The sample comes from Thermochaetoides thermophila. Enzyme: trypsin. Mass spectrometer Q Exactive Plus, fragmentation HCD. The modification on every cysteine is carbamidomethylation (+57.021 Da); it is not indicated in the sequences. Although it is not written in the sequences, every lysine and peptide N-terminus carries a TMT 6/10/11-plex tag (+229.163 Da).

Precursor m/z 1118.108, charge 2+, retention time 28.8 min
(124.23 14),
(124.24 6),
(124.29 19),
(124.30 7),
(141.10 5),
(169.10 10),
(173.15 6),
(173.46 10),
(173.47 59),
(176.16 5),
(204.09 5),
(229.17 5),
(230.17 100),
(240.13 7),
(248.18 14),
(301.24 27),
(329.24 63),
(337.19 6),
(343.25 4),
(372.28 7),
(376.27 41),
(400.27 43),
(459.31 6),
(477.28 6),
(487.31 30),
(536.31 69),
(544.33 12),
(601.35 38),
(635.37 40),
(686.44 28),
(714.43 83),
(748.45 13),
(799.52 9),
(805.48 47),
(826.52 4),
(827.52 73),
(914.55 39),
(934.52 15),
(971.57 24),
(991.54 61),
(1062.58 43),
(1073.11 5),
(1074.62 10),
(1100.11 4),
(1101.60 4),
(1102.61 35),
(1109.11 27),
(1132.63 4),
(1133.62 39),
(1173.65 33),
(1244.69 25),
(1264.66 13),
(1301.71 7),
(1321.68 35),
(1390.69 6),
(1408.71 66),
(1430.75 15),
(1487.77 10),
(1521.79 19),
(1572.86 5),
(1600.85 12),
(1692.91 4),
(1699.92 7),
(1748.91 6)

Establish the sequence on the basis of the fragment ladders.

The 2+ precursor ion, m/z 1118.108, has neutral mass 2234.201 Da.

Beginning at water plus a proton (19.018), read the y ions from the C-terminus:
y1 376.27: +357.25 = K(+229.16)
y2 536.31: +160.04 = C(+57.02)
y3 635.37: +99.06 = V
y4 748.45: +113.08 = L/I
y5 805.48: +57.03 = G
y6 934.52: +129.04 = E
y7 991.54: +57.02 = G
y8 1062.58: +71.04 = A
y9 1133.62: +71.04 = A
y10 1264.66: +131.04 = M
y11 1321.68: +57.02 = G
y12 1408.71: +87.03 = S
y13 1521.79: +113.08 = L/I
y? 1748.91: +227.12 = possibly A + R, or L/I + N, or Q + V (order not shown)
Last y -> MH+ (whole peptide): 486.30 = possibly A + W, or R + T, after taking off the terminal +229.16 (order not shown)

Series: b; read from: N-terminus; start: a proton (1.007):
b1 329.24: +328.23 = V with the terminal +229.16
b2 400.27: +71.03 = A
b3 487.31: +87.04 = S
b4 544.33: +57.02 = G
b5 601.35: +57.02 = G
b6 714.43: +113.08 = L/I
b7 827.52: +113.09 = L/I
b8 914.55: +87.03 = S
b9 971.57: +57.02 = G
b10 1102.61: +131.04 = M
b11 1173.65: +71.04 = A
b12 1244.69: +71.04 = A
b13 1301.71: +57.02 = G
b14 1430.75: +129.04 = E
b15 1487.77: +57.02 = G
b16 1600.85: +113.08 = L/I
b17 1699.92: +99.07 = V
Spacing between the final b ion and MH+ minus water: 517.28 = possibly C(+57.02) + K(+229.16) (order not shown)

The matching peptide is VASGGLISGMAAGEGLVCK; 2234.217 Da is its calculated mass. Telling L from I takes more than these masses.

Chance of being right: 90%
Peaks accounted for: 230.17 [whole tag], 301.24 [a1], 329.24 [b1], 372.28 [a2], 376.27 [y1], 400.27 [b2], 459.31 [a3], 487.31 [b3], 536.31 [y2], 544.33 [b4], 601.35 [b5], 635.37 [y3], 686.44 [a6], 714.43 [b6], 748.45 [y4], 799.52 [a7], 805.48 [y5], 827.52 [b7], 914.55 [b8], 934.52 [y6], 971.57 [b9], 991.54 [y7], 1062.58 [y8], 1074.62 [a10], 1102.61 [b10], 1109.11 [prec-H2O^2+], 1133.62 [y9], 1173.65 [b11], 1244.69 [b12], 1264.66 [y10], 1301.71 [b13], 1321.68 [y11], 1390.69 [y12-H2O], 1408.71 [y12], 1430.75 [b14], 1487.77 [b15], 1521.79 [y13], 1572.86 [a16], 1600.85 [b16], 1699.92 [b17], 1748.91 [y16]